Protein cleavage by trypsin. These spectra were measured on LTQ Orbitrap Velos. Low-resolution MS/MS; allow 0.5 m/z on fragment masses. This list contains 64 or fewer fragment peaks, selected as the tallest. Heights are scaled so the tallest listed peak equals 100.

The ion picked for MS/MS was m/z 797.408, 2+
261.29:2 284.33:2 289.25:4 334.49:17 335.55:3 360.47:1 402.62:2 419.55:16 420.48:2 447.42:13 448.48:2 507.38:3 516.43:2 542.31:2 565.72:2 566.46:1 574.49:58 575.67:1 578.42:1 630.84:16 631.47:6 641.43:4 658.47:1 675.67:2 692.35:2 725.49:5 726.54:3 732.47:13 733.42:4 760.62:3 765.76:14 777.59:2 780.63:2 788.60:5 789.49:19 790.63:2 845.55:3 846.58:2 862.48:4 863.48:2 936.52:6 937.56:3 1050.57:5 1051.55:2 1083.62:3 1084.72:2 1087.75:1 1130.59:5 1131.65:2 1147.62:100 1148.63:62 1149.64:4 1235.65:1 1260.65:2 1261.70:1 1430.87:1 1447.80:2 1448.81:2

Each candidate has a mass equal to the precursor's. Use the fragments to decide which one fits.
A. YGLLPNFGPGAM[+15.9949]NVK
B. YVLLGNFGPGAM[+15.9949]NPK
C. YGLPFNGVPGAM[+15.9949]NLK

Answer: A
Matched b and y ion counts: 18 for A, 2 for B and 8 for C.

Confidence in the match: confident
Peak labels: 1147.62 y11; 1148.63 y11 isotope; 574.49 y11 2+; 789.49 y8; 334.49 b3; 630.84 y12 2+; 732.47 y7; 447.42 b4; 936.52 y9; 1050.57 y10; 1130.59 y11-NH3; 862.48 b8; 733.42 y7 isotope; 641.43 b6-NH3; 937.56 y9 isotope; 845.55 b8-NH3; 507.38 y4; 1447.80 b14; 863.48 b8 isotope; 448.48 b4 isotope; 1051.55 y10 isotope; 1448.81 b14 isotope; 790.63 y8 isotope; 846.58 b8-NH3 isotope; 1131.65 y11-NH3 isotope; 658.47 b6